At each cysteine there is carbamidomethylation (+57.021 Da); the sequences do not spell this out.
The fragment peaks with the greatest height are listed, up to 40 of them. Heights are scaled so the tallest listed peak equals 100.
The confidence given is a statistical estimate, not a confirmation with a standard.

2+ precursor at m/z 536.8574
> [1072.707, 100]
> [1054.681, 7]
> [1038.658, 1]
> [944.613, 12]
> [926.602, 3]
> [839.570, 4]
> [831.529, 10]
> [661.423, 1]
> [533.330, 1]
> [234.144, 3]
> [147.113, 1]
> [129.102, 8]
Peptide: KLGLKSLVSK
Match confidence: 0.50
Not ruled out: KLGIKSLVSK 0.50
The I/L forms fit the peaks equally well.
Measured neutral mass: 1071.700 Da
Marked peaks under the best match: y1+ = 147.113 | y2+ = 234.144 | y5+ = 533.330 | y6+ = 661.423 | y8+ = 831.529 | y9+ = 944.613 | b8+ = 839.570 | b9+ = 926.602 | y1-H2O+ = 129.102 | precursor+ = 1072.707

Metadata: The material is from Homo sapiens. Sample details: strain: Jurkat; material: cells; health: T-cell acute lymphoblastic leukemia; treatment: lysis with sodium deoxycholate; dose: 0.25% (w/v); extract: HLA class I immunoprecipitation (W6/32); fraction: pooled odd fractions. These are peptides measured without any protease digest. Mass spectrometer: Orbitrap Fusion Lumos.